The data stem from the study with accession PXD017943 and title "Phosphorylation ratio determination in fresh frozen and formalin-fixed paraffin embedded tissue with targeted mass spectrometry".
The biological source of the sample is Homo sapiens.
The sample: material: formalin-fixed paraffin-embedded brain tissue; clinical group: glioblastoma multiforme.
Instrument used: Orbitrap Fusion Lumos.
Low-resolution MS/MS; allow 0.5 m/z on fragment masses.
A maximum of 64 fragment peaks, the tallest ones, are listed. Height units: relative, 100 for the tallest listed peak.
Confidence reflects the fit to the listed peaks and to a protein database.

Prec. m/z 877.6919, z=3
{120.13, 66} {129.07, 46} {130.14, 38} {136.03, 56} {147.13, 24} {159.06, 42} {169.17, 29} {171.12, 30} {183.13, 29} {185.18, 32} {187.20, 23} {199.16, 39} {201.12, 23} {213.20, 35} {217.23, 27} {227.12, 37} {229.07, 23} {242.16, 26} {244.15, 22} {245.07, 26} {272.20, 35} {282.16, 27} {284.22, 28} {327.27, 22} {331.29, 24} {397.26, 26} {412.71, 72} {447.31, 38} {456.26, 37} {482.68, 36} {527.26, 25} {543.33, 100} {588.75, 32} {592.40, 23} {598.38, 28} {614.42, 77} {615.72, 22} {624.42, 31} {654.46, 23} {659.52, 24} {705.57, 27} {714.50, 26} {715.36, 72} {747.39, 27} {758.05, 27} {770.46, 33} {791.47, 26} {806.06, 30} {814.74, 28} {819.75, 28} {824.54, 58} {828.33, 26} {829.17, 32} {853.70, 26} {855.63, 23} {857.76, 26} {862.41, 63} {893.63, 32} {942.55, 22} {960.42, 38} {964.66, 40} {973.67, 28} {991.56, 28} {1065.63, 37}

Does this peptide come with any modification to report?
Yes, the peptide has phosphorylation on S3, carbamidomethylation on C6 and phosphorylation on S15.

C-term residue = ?
Lysine [K].

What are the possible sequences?
1. AGS(ph)EEC(cam)VFYTDETAS(ph)PLAPDLAK: strong, 95%

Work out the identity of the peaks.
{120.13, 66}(immonium F) {129.07, 46}(b2) {130.14, 38}(?) {136.03, 56}(immonium Y) {147.13, 24}(y1) {159.06, 42}(?) {169.17, 29}(?) {171.12, 30}(?) {183.13, 29}(?) {185.18, 32}(?) {187.20, 23}(?) {199.16, 39}(?) {201.12, 23}(y2-NH3) {213.20, 35}(?) {217.23, 27}(?) {227.12, 37}(?) {229.07, 23}(?) {242.16, 26}(?) {244.15, 22}(?) {245.07, 26}(?) {272.20, 35}(y5²⁺) {282.16, 27}(?) {284.22, 28}(?) {327.27, 22}(b4-H3PO4) {331.29, 24}(y3) {397.26, 26}(?) {412.71, 72}(?) {447.31, 38}(?) {456.26, 37}(b5-H3PO4) {482.68, 36}(?) {527.26, 25}(?) {543.33, 100}(y5) {588.75, 32}(?) {592.40, 23}(?) {598.38, 28}(?) {614.42, 77}(y6) {615.72, 22}(?) {624.42, 31}(?) {654.46, 23}(?) {659.52, 24}(?) {705.57, 27}(?) {714.50, 26}(?) {715.36, 72}(b7-H3PO4) {747.39, 27}(?) {758.05, 27}(?) {770.46, 33}(?) {791.47, 26}(?) {806.06, 30}(?) {814.74, 28}(?) {819.75, 28}(?) {824.54, 58}(y8) {828.33, 26}(?) {829.17, 32}(?) {853.70, 26}(?) {855.63, 23}(b15-H3PO4²⁺) {857.76, 26}(?) {862.41, 63}(b8-H3PO4) {893.63, 32}(y9-H3PO4) {942.55, 22}(?) {960.42, 38}(b8 or b17-H3PO4²⁺) {964.66, 40}(y10-H3PO4) {973.67, 28}(?) {991.56, 28}(y9) {1065.63, 37}(?)

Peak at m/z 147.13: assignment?
It is y1 at m/z 147.13: the last residue (K), charge 1+.

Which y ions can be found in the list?
y1, y3, y5, y6, y8 and y9.

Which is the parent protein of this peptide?
Protein MTSS 2 (MTSS2, Q765P7), residues 610 to 632.

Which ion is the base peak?
m/z 543.33 is identified as y5, representing the last 5 residues (PDLAK), charge 1+.